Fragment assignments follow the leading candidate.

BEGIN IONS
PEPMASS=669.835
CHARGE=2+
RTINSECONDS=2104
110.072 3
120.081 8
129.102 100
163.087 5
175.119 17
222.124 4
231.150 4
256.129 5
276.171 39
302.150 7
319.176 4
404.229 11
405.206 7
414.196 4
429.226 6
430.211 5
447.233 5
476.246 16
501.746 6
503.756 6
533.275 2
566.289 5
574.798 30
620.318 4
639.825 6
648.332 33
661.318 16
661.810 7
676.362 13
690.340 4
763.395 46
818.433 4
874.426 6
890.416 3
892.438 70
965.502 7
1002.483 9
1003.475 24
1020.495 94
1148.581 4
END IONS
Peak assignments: 1020.495: y9; 892.438: y8; 763.395: y7; 574.798: y10++; 1003.475: y9-NH3; 175.119: y1; 661.318: precursor-NH3++; 476.246: y4; 676.362: y6; 1002.483: y9-H2O; 120.081: Imm-F; 302.150: b2-NH3; 405.206: y3; 501.746: y9-H2O++; 874.426: y8-H2O; 429.226: b3-H2O; 163.087: a1; 447.233: b3; 430.211: b3-NH3; 566.289: y10-NH3++; 319.176: b2; 1148.581: y10
ID: (+43.01)-FKQESTVATER
Est. probability: 99%
PTMs: carbamylation on the N-terminus; Calculated monoisotopic mass: 1337.6575 Da; Share of listed intensity explained: 62%; Cleavages seen: 8 of 10; Protein match: Pinin (PNN, Q9H307); Position in protein: 156-166; Organism: Homo sapiens; Precursor neutral mass: 1337.655 Da; Order not fixed by the main ion series: T6-V7, T9-E10

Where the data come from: Origin (species): Homo sapiens. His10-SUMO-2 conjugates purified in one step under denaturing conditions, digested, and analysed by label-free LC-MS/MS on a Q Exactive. Conditions of this sample: strain: U2OS; treatment: untreated; time: 0 h; extract: His10-SUMO-2 conjugate purification (denaturing). enzyme=trypsin. Spectra were acquired by HCD fragmentation.